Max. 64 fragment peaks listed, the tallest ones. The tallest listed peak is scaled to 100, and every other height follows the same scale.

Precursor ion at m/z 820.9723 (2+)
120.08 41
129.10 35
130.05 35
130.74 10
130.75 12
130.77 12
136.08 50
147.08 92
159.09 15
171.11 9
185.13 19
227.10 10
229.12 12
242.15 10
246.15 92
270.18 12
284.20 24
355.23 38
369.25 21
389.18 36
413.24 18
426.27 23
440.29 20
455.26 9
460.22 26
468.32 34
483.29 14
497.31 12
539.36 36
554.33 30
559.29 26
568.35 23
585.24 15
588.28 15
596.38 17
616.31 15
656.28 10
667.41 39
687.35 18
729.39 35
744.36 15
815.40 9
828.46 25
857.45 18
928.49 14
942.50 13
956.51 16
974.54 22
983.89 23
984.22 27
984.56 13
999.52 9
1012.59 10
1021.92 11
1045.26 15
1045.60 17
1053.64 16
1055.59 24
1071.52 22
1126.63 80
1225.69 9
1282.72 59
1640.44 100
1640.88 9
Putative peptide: LAVALAGAPYQAVGLVQ, very high
Molecular formula: C76H125N19O21 | Monoisotopic mass: 1639.9297 Da | Precursor mass error: +0.2 ppm | Bond coverage: 13 of 16 | Order not fixed by the main ion series: L1-A2, P9-Q11
Peak assignments: 130.05 (y1-NH3), 136.08 (imm. Y), 147.08 (y1), 171.11 (int(AV)), 185.13 (b2), 229.12 (y2-NH3), 242.15 (int(AVA)), 246.15 (y2), 270.18 (int(VGL)), 284.20 (b3), 355.23 (b4), 369.25 (int(VGLV)), 389.18 (int(PYQ)), 460.22 (int(APYQ)), 468.32 (b5), 539.36 (b6), 559.29 (int(PYQAV)), 596.38 (b7), 616.31 (int(PYQAVG)), 667.41 (b8), 1055.59 (b11), 1126.63 (b12), 1225.69 (b13), 1282.72 (b14)

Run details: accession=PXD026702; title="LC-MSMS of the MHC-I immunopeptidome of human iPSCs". Sample species: Homo sapiens. Cell pellets lysed in detergent buffer, MHC-I complexes immunoprecipitated with W6/32 beads, acid-eluted, peptides desalted on C18 stage tips; nanoLC C18 (56 or 106 min gradient) on Q Exactive HF, positive mode, top-20 DDA. Sample details: strain: Fibro-iPSC; material: cells; treatment: untreated; extract: MHC class I immunoprecipitation (W6/32). Enzyme: none (no digestion step). For these measurements the instrument was Q Exactive HF.